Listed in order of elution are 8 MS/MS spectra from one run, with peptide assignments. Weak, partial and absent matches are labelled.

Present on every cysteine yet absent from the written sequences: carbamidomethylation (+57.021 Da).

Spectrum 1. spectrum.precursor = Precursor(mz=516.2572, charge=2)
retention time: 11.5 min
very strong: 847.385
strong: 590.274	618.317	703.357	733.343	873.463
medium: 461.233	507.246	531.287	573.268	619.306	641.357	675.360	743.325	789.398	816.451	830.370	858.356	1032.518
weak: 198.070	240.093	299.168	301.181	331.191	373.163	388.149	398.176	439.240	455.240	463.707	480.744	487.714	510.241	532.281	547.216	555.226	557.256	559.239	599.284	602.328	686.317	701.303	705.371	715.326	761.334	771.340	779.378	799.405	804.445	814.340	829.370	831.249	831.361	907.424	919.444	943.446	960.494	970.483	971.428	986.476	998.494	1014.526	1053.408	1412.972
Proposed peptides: {"ALNDSDLQR": 0.99}
Calculated monoisotopic mass: 1030.5043 Da; Taxon: Periconia digitata
Ions assigned: {"y4": 531.287, "y5": 618.317, "y6": 733.343, "y7": 847.385, "y8 2+": 480.744, "b3": 299.168, "y6-H2O": 715.326, "y7-H2O": 829.370, "y8-NH3": 943.446, "prec-H2O 2+": 507.246}

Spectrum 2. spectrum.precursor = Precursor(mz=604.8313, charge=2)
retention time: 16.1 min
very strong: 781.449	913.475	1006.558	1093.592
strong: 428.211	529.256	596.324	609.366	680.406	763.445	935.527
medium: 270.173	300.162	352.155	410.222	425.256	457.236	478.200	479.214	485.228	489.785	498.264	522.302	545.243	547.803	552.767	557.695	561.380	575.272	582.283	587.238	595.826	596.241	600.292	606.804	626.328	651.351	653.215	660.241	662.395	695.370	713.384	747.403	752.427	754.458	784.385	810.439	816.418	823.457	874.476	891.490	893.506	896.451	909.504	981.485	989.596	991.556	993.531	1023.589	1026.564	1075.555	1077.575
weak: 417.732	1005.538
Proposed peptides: {"GKNPVIATPGASP": 0.99}
Calculated monoisotopic mass: 1207.6561 Da; Taxon: Periconia digitata; Cleavage: one end was not made by the enzyme
Ions assigned: {"y5": 428.211, "y6": 529.256, "y7": 600.292, "y8": 713.384, "y10": 909.504, "b3": 300.162, "b6": 609.366, "b7": 680.406, "b8": 781.449, "b10": 935.527, "b11": 1006.558, "b12": 1093.592, "y7-H2O": 582.283, "y8-H2O": 695.370, "y10-H2O": 891.490, "y11-H2O": 1005.538, "b7-H2O": 662.395, "b8-H2O": 763.445, "prec-H2O 2+": 595.826, "prec-NH3 2+": 596.324}

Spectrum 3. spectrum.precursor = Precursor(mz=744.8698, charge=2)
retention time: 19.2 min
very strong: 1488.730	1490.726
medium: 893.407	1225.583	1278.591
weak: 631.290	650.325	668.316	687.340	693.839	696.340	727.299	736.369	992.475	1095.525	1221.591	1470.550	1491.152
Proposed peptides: {"PIGQTVQDEQAFR": 0.90}
Calculated monoisotopic mass: 1487.7369 Da; Taxon: Periconia digitata
Ions assigned: {"y5": 650.325, "y7": 893.407, "y8": 992.475, "y10": 1221.591, "y11": 1278.591, "y12 2+": 696.340, "y11-NH3 2+": 631.290, "y12-H2O 2+": 687.340, "prec-NH3 2+": 736.369, "prec": 1488.730}

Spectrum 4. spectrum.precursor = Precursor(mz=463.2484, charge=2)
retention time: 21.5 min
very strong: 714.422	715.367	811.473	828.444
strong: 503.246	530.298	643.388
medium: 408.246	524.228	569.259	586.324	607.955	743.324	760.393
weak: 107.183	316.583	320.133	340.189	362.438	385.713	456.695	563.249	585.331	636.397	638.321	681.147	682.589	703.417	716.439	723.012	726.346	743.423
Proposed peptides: {"PIEYYLK": 0.90}
Calculated monoisotopic mass: 924.4957 Da; Taxon: Periconia digitata
Ions assigned: {"y4": 586.324, "y5": 715.367, "y6": 828.444, "b3": 340.189, "b4": 503.246, "int IEYY": 569.259}

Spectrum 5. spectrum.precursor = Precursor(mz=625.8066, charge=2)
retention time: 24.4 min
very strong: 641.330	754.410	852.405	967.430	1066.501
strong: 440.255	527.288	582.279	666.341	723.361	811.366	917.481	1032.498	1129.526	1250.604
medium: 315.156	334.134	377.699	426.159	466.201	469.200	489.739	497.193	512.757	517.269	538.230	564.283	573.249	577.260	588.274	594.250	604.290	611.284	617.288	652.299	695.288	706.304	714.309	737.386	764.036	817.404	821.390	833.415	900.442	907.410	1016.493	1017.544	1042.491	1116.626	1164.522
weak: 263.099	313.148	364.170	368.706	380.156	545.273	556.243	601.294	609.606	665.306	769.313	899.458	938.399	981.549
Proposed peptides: {"AFDYLNSPPAR": 0.99}
Calculated monoisotopic mass: 1249.6091 Da; Taxon: Periconia digitata; Cleavage: one end was not made by the enzyme
Ions assigned: {"y4": 440.255, "y5": 527.288, "y6": 641.330, "y7": 754.410, "y8": 917.481, "y9": 1032.498, "b3": 334.134, "b4": 497.193, "b7": 811.366, "y7-NH3": 737.386, "y7-H2O 2+": 368.706, "y8-H2O": 899.458, "y8-NH3": 900.442, "b6-H2O": 706.304, "a4": 469.200, "prec-NH3 2+": 617.288, "prec": 1250.604, "int FDY": 426.159}

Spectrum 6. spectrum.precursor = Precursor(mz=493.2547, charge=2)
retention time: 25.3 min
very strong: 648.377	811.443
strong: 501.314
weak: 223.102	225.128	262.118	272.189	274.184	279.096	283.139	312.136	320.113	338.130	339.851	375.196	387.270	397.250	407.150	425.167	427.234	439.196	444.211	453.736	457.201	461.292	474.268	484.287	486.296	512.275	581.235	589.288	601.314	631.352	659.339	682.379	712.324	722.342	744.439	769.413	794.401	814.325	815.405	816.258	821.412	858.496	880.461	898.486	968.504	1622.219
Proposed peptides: {"SSYFNIVR": 0.99}
Calculated monoisotopic mass: 984.5029 Da; Taxon: Periconia digitata; Cleavage: one end was not made by the enzyme
Ions assigned: {"y2": 274.184, "y3": 387.270, "y4": 501.314, "y5": 648.377, "y6": 811.443, "y7": 898.486, "b3": 338.130, "b6": 712.324, "y4-NH3": 484.287, "y5-NH3": 631.352, "y6-NH3": 794.401, "y7-H2O": 880.461, "b5-H2O": 581.235, "int FN": 262.118, "int FNIV": 474.268}

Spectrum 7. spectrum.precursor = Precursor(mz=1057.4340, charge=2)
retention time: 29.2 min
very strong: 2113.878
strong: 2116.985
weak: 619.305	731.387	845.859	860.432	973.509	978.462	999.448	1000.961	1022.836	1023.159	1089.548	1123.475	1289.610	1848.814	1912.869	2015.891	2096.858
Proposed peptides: {"ASS[+79.9663]VNGDDAEDLELNEEVK": 0.25, "AS[+79.9663]SVNGDDAEDLELNEEVK": 0.25, "none of these": 0.50}
These differ only in where the modification sits.
Ions assigned for the first candidate: {"y6": 731.387, "y7": 860.432, "y8": 973.509, "prec": 2113.878}

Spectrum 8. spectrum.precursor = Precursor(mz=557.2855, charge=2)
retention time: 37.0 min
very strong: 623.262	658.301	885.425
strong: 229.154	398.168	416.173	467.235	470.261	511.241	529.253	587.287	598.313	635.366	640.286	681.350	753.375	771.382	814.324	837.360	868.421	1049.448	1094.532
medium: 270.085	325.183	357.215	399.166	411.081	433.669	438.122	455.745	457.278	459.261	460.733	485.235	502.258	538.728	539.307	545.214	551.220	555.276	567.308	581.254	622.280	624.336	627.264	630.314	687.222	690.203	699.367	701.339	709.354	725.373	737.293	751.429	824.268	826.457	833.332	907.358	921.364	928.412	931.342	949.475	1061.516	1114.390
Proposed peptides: {"DATQIEINPL": 0.99}
Calculated monoisotopic mass: 1112.5714 Da; Taxon: Periconia digitata; Cleavage: one end was not made by the enzyme
Ions assigned: {"y2": 229.154, "y7": 826.457, "b4": 416.173, "b5": 529.253, "b6": 658.301, "b7": 771.382, "b8": 885.425, "y3-H2O": 325.183, "y5-H2O": 567.308, "b4-H2O": 398.168, "b5-H2O": 511.241, "b6-H2O": 640.286, "b7-H2O": 753.375}

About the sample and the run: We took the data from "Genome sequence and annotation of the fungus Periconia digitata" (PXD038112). The biological material was derived from Periconia digitata. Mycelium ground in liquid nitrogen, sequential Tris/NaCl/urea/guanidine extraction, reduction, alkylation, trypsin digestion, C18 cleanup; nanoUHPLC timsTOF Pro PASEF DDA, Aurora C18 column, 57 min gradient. The sample: strain: Y3 (CNCM I-4278); material: mycelium. The proteins underwent trypsin digestion. The mass spectrometer used for acquisition was timsTOF Pro.